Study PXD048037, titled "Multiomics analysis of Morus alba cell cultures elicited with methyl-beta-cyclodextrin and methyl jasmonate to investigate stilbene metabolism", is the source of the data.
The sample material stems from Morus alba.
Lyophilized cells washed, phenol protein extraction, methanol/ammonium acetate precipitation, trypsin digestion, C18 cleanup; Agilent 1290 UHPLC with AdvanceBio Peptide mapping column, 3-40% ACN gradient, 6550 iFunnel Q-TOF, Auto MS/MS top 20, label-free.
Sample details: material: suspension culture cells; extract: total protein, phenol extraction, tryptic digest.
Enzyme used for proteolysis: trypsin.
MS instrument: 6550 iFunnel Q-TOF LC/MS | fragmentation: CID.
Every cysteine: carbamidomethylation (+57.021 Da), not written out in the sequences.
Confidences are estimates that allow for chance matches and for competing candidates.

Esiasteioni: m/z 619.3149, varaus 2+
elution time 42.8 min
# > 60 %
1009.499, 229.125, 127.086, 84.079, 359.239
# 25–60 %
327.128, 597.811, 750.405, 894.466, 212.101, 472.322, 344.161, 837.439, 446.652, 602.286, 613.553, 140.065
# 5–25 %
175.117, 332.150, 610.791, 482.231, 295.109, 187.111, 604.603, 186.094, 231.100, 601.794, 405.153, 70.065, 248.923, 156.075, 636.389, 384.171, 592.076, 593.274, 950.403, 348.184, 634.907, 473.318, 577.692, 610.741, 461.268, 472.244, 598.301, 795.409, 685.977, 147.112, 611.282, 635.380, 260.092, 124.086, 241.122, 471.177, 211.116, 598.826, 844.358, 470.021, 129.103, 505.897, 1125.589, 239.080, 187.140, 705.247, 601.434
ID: GK[Carbamyl]DGSDYIALR (good, 85%)
PTMs: carbamylation on K2; Elemental formula: C52H84N16O19; Mass error: +4.3 ppm; Protein match: 20 kDa chaperonin, chloroplastic (L484_004086, W9R4V1); Protein positions: 236-246; Neutral mass: 1236.615 Da
Peak labels:
y1 175.117
y3 359.239
y4 472.322
y5 635.380
y6 750.405
y7 837.439
y8 894.466
y9 1009.499
b2 229.125
b3 344.161
b9 950.403
b2-H2O 211.116
b2-NH3 212.101
b3-NH3 327.128
b5-NH3 471.177
parent-NH3(2+) 610.791
internal YIAL 461.268